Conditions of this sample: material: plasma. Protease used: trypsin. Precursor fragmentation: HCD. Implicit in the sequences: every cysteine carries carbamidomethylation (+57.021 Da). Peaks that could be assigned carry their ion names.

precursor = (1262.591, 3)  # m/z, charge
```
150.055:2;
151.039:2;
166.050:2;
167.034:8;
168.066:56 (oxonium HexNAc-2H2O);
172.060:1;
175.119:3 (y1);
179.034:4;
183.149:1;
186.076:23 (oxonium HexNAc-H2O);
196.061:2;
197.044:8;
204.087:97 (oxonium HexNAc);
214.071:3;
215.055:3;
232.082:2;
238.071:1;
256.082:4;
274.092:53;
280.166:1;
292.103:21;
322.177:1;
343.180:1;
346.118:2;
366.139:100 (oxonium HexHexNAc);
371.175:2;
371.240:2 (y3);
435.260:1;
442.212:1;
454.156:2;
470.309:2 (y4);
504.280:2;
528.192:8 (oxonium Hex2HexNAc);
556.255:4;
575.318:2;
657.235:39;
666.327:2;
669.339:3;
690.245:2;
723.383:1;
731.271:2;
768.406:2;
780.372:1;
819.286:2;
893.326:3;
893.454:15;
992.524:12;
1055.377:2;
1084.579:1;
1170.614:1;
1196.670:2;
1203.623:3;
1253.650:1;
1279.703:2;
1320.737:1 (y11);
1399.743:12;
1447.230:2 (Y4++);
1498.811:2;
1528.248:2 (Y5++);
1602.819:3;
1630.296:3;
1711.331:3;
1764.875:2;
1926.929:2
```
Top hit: VSNQTLSLFFTVLQDVPVR plus an N-glycan near 1623 Da; its composition is open
Chance of being right: 90%
Also possible: none found